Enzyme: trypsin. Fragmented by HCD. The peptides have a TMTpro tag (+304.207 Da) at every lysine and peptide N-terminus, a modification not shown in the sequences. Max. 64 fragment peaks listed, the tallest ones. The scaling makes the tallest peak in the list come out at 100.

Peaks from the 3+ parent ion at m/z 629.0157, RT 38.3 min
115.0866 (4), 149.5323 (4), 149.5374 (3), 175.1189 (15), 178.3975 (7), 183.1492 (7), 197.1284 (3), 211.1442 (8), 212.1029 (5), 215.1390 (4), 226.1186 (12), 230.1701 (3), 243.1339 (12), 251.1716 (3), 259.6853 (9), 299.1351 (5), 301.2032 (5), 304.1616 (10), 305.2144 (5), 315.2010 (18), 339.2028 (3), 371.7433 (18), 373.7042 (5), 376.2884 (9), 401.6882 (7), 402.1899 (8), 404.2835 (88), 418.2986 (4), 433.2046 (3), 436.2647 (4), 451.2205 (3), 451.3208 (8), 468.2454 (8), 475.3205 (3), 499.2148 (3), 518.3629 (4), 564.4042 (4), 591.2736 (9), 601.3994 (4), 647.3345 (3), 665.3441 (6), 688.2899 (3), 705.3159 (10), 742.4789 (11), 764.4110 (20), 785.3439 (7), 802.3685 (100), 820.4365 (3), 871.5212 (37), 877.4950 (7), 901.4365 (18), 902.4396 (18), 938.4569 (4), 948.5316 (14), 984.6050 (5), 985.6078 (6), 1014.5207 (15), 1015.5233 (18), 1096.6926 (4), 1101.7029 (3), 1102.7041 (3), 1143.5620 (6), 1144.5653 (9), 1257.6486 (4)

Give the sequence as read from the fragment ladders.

Precursor at m/z 629.0157 and 3+, hence neutral mass 1884.025 Da.

Stepping through the y ions from the C-terminus, beginning from water plus a proton (19.018):
y1 175.1189: +156.1011 = R
y2 304.1616: +129.0427 = E
y3 433.2046: +129.0430 = E
y5 591.2736: +158.0690 = maybe A + S, or G + T; order not shown
y6 705.3159: +114.0423 = N
y7 802.3685: +97.0526 = P
y8 901.4365: +99.0680 = V
y9 1014.5207: +113.0842 = L/I
y10 1143.5620: +129.0413 = E
Interval from the last y ion to the full peptide (MH+): 741.47 = a gap (residues unknown)

Reading the b ions from the N-terminus, with a proton (1.007) as the start:
b1 404.2835: +403.2762 = V with the terminal +304.21
b? 742.4789: +338.1954 = a gap (residues unknown)
b? 871.5212: +129.0423 = E
b? 984.6050: +113.0838 = L/I

These singly charged ions give only part of the sequence: V(338.1954 Da)ELVPN(158.0690 Da)EER. I and L are not distinguished.

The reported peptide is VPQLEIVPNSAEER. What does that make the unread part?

PQL weighs 338.195, for the gap of 338.1954.
SA weighs 158.069, for the gap of 158.0690.
The peptide's calculated mass is 1884.028 Da.

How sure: very high
Peak annotations: y7 = 802.3685; b1 = 404.2835; b5 = 871.5212; y8 M+1 = 902.4396; y8 = 901.4365; y9 M+1 = 1015.5233; y9 = 1014.5207; y1 = 175.1189; internal PQ = 226.1186; internal LE = 243.1339; b4 = 742.4789; y2 = 304.1616; y6 = 705.3159; y5 = 591.2736; a1 = 376.2884; internal PQLE = 468.2454; y7++ = 401.6882; y7-NH3 = 785.3439; y10 = 1143.5620; b6 M+1 = 985.6078; b6 = 984.6050; intact tag = 305.2144; internal PN = 212.1029; internal PNS = 299.1351; a3 = 601.3994; internal LE-CO = 215.1390; y6-NH3 = 688.2899; internal PQL = 339.2028; y3 = 433.2046; internal VP = 197.1284; internal PNSAE = 499.2148; y8++ = 451.2205